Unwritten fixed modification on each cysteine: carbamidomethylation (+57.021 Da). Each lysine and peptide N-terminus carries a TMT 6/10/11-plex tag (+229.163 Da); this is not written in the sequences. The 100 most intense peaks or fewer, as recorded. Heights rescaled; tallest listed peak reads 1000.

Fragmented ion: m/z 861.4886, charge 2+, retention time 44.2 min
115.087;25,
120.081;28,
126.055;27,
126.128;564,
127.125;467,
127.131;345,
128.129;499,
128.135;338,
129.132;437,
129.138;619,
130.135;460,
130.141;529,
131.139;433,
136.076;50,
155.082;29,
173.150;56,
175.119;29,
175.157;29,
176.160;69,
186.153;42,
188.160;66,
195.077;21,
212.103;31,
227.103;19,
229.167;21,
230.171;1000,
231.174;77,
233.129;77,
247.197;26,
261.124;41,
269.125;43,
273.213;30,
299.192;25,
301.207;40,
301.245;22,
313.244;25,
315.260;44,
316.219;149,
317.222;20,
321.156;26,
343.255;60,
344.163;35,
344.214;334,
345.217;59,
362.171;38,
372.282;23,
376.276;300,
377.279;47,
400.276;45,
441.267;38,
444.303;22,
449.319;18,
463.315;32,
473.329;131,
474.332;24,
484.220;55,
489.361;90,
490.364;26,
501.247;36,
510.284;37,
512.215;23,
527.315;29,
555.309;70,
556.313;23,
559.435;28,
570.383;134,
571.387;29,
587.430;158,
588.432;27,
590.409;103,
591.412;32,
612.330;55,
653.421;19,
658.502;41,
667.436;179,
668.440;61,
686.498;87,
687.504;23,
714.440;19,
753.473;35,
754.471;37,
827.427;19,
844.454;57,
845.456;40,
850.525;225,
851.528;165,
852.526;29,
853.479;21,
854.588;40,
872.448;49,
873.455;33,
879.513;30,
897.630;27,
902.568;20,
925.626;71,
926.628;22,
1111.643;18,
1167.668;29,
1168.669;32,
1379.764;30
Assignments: 126.128 -> tag reporter; 127.125 -> tag reporter; 127.131 -> tag reporter; 128.129 -> tag reporter; 128.135 -> tag reporter; 129.132 -> tag reporter; 129.138 -> tag reporter; 130.135 -> tag reporter; 130.141 -> tag reporter; 131.139 -> tag reporter; 136.076 -> immonium Y; 230.171 -> intact tag; 231.174 -> intact tag isotope; 269.125 -> internal-PNG; 316.219 -> a1; 317.222 -> a1 isotope; 344.163 -> internal-PYT-H2O; 344.214 -> b1; 345.217 -> b1 isotope; 362.171 -> internal-PYT; 376.276 -> y1; 377.279 -> y1 isotope; 441.267 -> b2; 489.361 -> y2; 490.364 -> y2 isotope; 527.315 -> a3; 555.309 -> b3; 556.313 -> b3 isotope; 590.409 -> y3; 591.412 -> y3 isotope; 612.330 -> b4; 753.473 -> y4; 844.454 -> a6; 845.456 -> a6 isotope; 850.525 -> y5; 851.528 -> y5 isotope; 852.526 -> y5 2nd isotope; 872.448 -> b6; 873.455 -> b6 isotope; 1167.668 -> y8; 1168.669 -> y8 isotope
Top hit: NPNGPYPYTLK (0.99)
Modifications: only the fixed ones; Theoretical neutral mass: 1720.9554 Da; Bond coverage: 9 of 10; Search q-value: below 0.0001; Precursor neutral mass: 1720.963 Da
Looks chimeric with: KVPAAPPTKPEIPPPK [z=3] - 473.329 -> y2; 570.383 -> y3; 667.436 -> y4; 686.498 -> b2; 854.588 -> b4; 925.626 -> b5

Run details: The biological material was derived from Mus musculus. Gastrocnemius or tibialis anterior lysed in SDC, trypsin digested, TMT 10-plex labeled, high-pH fractionated into 12 fractions; nanoLC (EASY-nLC 1000, C18, 90 min gradient) on Q Exactive HF, HCD. Sample details: material: skeletal muscle. Digestion: trypsin. Note that the instrument was Q Exactive HF.